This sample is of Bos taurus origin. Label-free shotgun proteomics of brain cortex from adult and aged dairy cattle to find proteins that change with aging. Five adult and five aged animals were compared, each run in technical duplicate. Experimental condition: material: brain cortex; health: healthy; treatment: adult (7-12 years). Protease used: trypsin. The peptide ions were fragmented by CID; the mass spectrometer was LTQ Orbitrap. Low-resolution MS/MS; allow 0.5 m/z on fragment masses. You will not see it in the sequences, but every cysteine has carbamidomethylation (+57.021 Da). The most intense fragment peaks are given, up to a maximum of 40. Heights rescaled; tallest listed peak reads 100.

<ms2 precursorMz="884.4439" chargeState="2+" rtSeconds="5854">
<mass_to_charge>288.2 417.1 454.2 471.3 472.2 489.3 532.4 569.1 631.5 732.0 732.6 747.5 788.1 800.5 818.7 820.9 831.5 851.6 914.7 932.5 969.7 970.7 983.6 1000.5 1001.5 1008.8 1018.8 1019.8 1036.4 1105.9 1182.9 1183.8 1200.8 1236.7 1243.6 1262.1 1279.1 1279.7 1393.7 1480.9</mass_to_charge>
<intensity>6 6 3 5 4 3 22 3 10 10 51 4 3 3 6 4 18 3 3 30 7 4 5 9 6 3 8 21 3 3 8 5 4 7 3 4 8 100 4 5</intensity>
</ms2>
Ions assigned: 471.3 (b5-H2O+), 489.3 (b5+), 532.4 (y4+), 631.5 (y5+), 732.0 (y13-H2O++), 732.6 (y6+), 831.5 (y7+), 914.7 (y8-H2O+), 932.5 (y8+), 1018.8 (b10-H2O+), 1019.8 (y9+), 1036.4 (b10+), 1182.9 (y10+), 1183.8 (y10+ M+1), 1236.7 (b12+), 1279.7 (y11+), 1393.7 (y12+)
Best hit: ISSSNPYSTVTVDEIR, firm, 99%
Elemental formula: C75H122N20O29 | Monoisotopic mass: 1766.8687 Da | Precursor mass error: +2.6 ppm | Matched intensity: 74% | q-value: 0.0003 | Organism: Bos taurus